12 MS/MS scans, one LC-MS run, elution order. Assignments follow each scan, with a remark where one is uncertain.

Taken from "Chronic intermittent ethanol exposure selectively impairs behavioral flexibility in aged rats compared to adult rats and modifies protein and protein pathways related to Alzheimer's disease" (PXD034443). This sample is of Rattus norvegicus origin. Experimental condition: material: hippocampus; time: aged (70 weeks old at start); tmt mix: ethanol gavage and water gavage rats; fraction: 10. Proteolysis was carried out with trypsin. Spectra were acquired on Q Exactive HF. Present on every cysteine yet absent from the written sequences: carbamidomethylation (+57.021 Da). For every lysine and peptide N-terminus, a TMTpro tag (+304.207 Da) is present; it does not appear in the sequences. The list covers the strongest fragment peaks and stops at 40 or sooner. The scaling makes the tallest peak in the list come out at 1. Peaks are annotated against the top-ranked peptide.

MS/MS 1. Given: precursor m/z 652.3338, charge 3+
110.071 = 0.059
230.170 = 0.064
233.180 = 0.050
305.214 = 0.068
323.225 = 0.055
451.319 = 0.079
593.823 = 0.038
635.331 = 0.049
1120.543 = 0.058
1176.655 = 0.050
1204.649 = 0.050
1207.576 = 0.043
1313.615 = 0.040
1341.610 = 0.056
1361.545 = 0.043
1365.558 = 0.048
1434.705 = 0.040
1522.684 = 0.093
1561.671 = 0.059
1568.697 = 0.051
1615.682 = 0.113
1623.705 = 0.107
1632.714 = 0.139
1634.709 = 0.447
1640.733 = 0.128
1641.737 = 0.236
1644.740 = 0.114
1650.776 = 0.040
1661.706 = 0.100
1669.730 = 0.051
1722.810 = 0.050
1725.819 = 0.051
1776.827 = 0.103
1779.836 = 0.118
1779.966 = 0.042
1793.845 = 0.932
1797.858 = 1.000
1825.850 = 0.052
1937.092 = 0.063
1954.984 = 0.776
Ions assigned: 451.319 y1 +K, 1120.543 y6, 1207.576 y7 +S, 1434.705 y9 +NI, 635.331 b3 +SEN, 1341.610 b9, 1313.615 a9, 1954.984 prec, 305.214 tag ion
Ranked matches:
- SENISPEEEYK plus a sodium ion in place of a proton (+21.982 Da), site not determined (confidence 40%)
Precursor neutral mass: 1953.980 Da

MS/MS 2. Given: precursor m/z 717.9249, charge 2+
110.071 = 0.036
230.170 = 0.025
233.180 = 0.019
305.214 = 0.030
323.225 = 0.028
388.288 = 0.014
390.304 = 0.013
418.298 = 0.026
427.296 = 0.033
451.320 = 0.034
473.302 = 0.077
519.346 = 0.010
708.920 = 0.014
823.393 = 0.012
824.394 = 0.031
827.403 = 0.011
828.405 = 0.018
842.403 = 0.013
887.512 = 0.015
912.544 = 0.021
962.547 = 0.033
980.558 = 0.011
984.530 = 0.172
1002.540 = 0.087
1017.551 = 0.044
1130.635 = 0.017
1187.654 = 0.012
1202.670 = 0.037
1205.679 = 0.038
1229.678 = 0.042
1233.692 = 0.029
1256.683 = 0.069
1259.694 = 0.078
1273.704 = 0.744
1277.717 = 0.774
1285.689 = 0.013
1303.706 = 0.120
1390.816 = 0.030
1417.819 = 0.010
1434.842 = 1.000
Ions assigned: nothing assigned
Ranked matches: no reliable match
Precursor neutral mass: 1433.835 Da

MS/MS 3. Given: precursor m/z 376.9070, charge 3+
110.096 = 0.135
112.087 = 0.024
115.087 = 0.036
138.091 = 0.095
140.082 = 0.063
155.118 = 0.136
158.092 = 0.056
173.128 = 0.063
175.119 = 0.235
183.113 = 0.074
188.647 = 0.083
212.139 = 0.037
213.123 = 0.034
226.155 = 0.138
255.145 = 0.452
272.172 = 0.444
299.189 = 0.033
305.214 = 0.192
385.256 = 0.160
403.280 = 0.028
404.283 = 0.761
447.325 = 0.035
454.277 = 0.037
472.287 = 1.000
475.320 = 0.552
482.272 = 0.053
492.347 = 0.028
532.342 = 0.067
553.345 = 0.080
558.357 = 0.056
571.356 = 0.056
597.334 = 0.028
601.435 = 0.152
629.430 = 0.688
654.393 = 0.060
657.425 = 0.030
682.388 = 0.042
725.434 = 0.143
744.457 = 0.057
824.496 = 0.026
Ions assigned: 175.119 y1 +R, 272.172 y2 +P, 385.256 y3 +L, 472.287 y4 +S, 571.356 y5 +V, 654.393 y6 +T(-h2o), 725.434 y7 +A, 404.283 b1 +V, 475.320 b2 +A, 558.357 b3 +T(-h2o), 657.425 b4 +V, 744.457 b5 +S, 158.092 y1-17, 255.145 y2-17, 454.277 y4-18, 553.345 y5-18, 447.325 a2, 629.430 a4, 155.118 internal T(-h2o)V-28, 183.113 internal T(-h2o)V, 112.087 imm(R-17), 305.214 tag ion
Ranked matches:
- VAT(-h2o)VSLPR (confidence 90%)
PTMs: dehydration on T3
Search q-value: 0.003
Precursor neutral mass: 1127.699 Da

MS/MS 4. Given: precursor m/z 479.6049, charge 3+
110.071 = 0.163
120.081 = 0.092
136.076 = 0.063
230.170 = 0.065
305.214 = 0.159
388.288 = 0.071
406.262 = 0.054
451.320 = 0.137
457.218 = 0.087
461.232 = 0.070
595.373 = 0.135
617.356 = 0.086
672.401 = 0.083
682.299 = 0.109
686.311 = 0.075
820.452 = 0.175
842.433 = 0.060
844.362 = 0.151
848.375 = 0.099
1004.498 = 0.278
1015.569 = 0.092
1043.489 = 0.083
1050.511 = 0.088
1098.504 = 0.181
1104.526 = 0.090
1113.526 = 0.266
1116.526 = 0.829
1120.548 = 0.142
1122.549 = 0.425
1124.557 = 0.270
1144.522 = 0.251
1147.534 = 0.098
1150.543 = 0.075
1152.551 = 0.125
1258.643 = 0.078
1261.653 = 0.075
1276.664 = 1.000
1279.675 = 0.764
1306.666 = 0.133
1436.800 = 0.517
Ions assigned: 451.320 y1 +K, 595.373 y3 +GS, 406.262 b1 +T, 842.433 b4 +IWD(na), 1436.800 prec, 305.214 tag ion
Ranked matches:
- TIWDGSK and a sodium ion in place of a proton (+21.982 Da), position not fixed by the fragments (confidence 40%)
Precursor neutral mass: 1435.793 Da

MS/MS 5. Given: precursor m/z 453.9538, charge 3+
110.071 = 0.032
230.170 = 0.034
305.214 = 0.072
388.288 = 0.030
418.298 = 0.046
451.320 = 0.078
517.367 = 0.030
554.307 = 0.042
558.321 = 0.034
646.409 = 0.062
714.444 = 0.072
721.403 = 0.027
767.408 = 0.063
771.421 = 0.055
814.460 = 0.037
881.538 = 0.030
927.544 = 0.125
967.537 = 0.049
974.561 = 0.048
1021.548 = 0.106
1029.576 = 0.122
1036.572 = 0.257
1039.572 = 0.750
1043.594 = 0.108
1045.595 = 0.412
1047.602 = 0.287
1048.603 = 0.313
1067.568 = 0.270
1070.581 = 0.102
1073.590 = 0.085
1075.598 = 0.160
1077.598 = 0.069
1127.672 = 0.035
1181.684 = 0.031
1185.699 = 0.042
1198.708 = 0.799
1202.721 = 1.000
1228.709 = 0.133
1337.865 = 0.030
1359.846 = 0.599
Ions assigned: nothing assigned
Ranked matches: unassigned
Precursor neutral mass: 1358.840 Da

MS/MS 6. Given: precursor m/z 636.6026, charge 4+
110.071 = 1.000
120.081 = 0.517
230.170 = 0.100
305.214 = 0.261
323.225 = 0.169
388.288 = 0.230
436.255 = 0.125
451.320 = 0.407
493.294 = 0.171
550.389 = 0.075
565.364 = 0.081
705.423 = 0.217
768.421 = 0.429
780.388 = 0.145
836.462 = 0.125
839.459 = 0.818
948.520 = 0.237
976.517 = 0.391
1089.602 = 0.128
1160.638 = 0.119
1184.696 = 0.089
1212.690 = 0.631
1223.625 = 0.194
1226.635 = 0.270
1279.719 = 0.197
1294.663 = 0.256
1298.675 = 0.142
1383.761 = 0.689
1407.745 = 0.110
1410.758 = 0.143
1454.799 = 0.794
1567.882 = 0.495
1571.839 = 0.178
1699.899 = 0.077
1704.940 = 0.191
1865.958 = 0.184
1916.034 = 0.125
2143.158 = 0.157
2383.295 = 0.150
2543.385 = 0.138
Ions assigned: 451.320 y1 +K, 550.389 y2 +V, 1383.761 y9, 1454.799 y10 +A, 1567.882 y11 +L, 1704.940 y12 +H, 493.294 b2 +ST, 768.421 b4 +FQ, 839.459 b5 +A, 976.517 b6 +H, 1089.602 b7 +L, 1160.638 b8 +A, 1865.958 b14, 948.520 a6, 2543.385 prec, 110.071 imm(H), 120.081 imm(F), 305.214 tag ion
Ranked matches:
- STFQAHLAPVVCIDQVK plus a sodium ion in place of a proton (+21.982 Da), site not determined (confidence 90%)
Precursor neutral mass: 2542.381 Da

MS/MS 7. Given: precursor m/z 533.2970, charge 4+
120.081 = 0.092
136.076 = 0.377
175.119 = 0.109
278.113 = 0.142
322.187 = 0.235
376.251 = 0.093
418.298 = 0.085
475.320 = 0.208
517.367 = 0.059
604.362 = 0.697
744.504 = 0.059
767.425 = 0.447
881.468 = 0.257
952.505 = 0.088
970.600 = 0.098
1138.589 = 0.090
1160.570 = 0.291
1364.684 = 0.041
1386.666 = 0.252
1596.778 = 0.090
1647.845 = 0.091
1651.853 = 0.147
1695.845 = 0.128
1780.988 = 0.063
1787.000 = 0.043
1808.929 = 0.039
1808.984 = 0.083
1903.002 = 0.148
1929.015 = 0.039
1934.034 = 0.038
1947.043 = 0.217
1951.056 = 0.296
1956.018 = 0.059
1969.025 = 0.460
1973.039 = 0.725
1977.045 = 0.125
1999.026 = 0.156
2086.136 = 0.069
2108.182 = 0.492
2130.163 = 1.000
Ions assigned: 175.119 y1 +R, 322.187 y2 +F, 1138.589 y10, 1386.666 y12 +PE(na), 418.298 b1 +L, 517.367 b2 +V, 744.504 b4 +AR, 1808.984 b14, 1596.778 y14-17, 1695.845 y15-17, 1780.988 a14, 2130.163 prec, 120.081 imm(F)
Ranked matches:
- LVARPEPATGFTLEFR + a sodium ion in place of a proton (+21.982 Da) (site open) (confidence 40%)
Precursor neutral mass: 2129.159 Da

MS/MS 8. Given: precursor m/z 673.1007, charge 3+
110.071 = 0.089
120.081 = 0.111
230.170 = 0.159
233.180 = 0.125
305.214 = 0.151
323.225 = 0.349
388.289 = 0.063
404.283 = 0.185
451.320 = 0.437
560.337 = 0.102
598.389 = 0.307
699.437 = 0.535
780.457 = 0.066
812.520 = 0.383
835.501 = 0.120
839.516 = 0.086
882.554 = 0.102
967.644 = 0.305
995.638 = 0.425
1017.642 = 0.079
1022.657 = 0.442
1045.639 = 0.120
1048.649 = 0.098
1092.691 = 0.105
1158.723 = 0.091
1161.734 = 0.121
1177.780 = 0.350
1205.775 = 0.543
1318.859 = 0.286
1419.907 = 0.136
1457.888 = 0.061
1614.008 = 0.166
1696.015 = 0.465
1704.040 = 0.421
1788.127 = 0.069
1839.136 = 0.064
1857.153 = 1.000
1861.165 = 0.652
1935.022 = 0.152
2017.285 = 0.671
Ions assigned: nothing assigned
Ranked matches: unassigned
Precursor neutral mass: 2016.280 Da

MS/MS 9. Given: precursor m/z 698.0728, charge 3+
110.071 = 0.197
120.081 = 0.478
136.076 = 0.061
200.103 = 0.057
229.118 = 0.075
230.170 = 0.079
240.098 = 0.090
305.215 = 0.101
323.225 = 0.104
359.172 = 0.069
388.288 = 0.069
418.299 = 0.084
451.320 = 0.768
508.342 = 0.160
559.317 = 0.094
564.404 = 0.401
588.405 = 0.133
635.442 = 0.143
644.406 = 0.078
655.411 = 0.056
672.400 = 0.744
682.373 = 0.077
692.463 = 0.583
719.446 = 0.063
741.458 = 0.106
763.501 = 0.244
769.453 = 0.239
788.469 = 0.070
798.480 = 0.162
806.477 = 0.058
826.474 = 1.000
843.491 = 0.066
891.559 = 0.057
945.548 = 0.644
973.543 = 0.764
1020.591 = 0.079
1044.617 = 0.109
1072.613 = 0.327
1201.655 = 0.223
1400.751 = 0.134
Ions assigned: 451.320 y1 +K, 564.404 y2 +L, 635.442 y3 +A, 692.463 y4 +G, 763.501 y5 +A, 891.559 y6 +Q, 559.317 b2 +TH(ox), 672.400 b3 +L, 769.453 b4 +P, 826.474 b5 +G, 973.543 b6 +F, 1072.613 b7 +V, 1201.655 b8 +E, 1400.751 b10 +QA, 644.406 a3, 741.458 a4, 798.480 a5, 945.548 a6, 1044.617 a7, 200.103 internal QA, 229.118 internal VE, 110.071 imm(H), 120.081 imm(F), 305.215 tag ion
Ranked matches:
- TH(ox)LPGFVEQAGALK (confidence 75%)
Precursor neutral mass: 2091.197 Da

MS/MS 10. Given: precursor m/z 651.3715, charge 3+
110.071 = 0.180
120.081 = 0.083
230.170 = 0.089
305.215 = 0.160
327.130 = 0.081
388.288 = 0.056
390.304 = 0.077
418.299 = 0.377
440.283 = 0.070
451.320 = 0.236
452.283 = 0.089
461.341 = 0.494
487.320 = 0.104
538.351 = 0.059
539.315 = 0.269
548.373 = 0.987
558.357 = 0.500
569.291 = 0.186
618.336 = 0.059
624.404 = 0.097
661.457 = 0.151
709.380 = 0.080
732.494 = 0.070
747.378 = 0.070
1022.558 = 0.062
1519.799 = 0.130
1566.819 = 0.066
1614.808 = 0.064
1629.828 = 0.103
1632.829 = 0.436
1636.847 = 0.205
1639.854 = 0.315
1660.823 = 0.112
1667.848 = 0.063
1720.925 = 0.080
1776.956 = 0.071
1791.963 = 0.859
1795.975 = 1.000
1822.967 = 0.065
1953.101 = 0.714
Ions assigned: 451.320 y1 +K, 538.351 y2 +S, 305.215 tag ion
Ranked matches:
- MTASAASELILSK plus a sodium ion in place of a proton (+21.982 Da), site not determined (confidence 25%)
Precursor neutral mass: 1951.093 Da

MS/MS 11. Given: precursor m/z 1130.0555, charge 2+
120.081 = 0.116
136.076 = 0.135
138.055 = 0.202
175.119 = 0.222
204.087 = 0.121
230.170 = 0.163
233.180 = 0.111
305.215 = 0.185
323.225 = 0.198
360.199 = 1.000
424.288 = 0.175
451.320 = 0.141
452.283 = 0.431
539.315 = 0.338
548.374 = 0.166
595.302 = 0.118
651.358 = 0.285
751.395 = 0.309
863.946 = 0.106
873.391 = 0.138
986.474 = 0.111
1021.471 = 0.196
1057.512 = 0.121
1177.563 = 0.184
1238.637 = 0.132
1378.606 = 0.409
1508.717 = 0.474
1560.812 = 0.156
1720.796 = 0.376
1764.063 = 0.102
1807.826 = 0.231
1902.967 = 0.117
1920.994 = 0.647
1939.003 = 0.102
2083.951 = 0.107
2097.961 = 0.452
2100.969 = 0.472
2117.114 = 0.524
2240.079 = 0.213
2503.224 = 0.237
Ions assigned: 175.119 y1 +R, 360.199 y3 +GQ, 1021.471 y9, 1177.563 y11 +GV, 1508.717 y13 +LW(diox), 1720.796 y15 +PD, 1807.826 y16 +S, 452.283 b1 +F, 539.315 b2 +S, 751.395 b4 +PD, 1238.637 b8, 1378.606 y12-17, 424.288 a1, 120.081 imm(F), 305.215 tag ion
Ranked matches:
- FSPDLW(diox)GVSVCTVDGQR (confidence 40%)
Precursor neutral mass: 2258.096 Da

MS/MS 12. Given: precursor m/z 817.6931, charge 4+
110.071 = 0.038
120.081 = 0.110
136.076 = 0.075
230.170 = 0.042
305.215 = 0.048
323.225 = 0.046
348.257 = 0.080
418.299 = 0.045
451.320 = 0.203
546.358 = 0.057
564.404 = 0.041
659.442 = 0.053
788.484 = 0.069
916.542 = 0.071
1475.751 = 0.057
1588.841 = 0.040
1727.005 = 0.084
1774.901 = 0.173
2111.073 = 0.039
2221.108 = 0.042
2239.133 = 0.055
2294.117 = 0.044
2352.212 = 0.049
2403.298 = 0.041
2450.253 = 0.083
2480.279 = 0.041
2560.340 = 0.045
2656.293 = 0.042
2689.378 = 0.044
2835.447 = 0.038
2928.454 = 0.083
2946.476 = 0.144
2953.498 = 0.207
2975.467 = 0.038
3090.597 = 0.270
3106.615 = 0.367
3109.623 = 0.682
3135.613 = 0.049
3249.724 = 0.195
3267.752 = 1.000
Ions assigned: 451.320 y1 +K, 2111.073 y14, 2239.133 y15 +Q, 2352.212 y16 +I, 2480.279 y17 +Q, 418.299 b1 +L, 546.358 b2 +Q, 659.442 b3 +L, 788.484 b4 +E, 916.542 b5 +Q, 2560.340 b18, 2689.378 b19 +E, 2221.108 y15-18, 3267.752 prec, 305.215 tag ion
Ranked matches:
- LQLEQIQQLQQQLQQQLEEQK with a calcium ion in place of two protons (+37.947 Da); the site is not settled (confidence 90%)
Precursor neutral mass: 3266.743 Da